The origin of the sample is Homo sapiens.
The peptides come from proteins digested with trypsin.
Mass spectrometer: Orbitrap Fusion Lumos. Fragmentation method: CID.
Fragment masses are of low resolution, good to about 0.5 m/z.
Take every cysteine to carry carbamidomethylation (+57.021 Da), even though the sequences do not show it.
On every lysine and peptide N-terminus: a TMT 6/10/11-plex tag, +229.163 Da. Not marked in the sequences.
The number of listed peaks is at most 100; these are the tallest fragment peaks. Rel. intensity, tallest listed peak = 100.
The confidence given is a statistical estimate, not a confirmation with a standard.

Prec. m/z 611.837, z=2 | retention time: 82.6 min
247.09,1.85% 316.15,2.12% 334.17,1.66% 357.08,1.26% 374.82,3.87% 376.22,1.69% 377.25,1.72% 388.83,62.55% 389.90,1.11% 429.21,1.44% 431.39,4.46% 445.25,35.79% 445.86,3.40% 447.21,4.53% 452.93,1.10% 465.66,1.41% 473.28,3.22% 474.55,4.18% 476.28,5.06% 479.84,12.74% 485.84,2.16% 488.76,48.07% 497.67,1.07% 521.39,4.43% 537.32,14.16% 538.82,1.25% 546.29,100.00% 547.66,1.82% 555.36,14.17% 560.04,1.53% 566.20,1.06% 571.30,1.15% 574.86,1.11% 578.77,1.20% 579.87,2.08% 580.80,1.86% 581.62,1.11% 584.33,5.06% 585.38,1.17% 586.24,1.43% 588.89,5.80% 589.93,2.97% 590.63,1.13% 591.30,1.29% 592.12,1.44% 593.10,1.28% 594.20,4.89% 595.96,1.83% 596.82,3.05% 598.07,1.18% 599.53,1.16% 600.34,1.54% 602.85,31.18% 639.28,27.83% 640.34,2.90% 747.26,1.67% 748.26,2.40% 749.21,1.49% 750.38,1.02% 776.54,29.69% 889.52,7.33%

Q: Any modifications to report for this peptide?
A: None.

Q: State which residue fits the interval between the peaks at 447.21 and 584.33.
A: The spacing of 137.12 matches histidine (H), whose residue mass is 137.06.

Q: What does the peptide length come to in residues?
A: 8 residues long.

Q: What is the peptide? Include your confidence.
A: FVYHLSDL (prob. 0.99)

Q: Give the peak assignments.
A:
mz,ion
316.15,y3-18
388.83,b4^2
445.25,b5^2
447.21,y4
476.28,b2
479.84,b6-18^2
488.76,b6^2
537.32,b7-18^2
546.29,b7^2
584.33,y5
585.38,y5+i
602.85,prec-18^2
639.28,b3
640.34,b3+i
776.54,b4
889.52,b5

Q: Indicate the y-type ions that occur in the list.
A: y4 and y5.

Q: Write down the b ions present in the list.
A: b2, b3, b4, b5, b6 and b7.